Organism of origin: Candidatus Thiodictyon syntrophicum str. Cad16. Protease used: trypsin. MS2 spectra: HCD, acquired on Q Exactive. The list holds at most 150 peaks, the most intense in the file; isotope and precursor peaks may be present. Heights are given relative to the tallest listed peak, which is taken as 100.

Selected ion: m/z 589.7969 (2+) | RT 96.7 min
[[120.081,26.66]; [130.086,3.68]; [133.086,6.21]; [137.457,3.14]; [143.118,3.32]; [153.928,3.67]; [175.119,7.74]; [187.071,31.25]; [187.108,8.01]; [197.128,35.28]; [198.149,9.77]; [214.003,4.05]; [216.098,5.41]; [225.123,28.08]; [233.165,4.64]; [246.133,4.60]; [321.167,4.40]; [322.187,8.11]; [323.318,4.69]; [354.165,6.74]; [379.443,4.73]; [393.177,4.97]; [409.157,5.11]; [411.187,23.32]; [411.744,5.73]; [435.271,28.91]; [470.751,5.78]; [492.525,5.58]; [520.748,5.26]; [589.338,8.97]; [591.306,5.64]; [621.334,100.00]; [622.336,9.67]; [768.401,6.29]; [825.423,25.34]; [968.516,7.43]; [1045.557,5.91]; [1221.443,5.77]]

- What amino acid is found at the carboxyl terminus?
  Arginine, written R.

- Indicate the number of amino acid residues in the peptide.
  The peptide has 10 residues.

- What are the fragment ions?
  y1 +R 175.119
y2 +F 322.187
y3 +L 435.271
y5 +GE 621.334
y6 +F 768.401
y7 +G 825.423
b2 +(-17.03)-QI 225.123
b3 +E 354.165
b4 +G 411.187
b4-H2O 393.177
a2 197.128
int. EG 187.071
immonium F 120.081
y5 M+1 622.336

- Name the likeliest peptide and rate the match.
  (-17.03)-QIEGFGELFR
Posterior probability: 0.99
Could also be: n/a

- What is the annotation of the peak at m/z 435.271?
  Identity of m/z 435.271: y3 - the last 3 residues (LFR), charge 1+.

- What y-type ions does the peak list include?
  y1, y2, y3, y5, y6 and y7.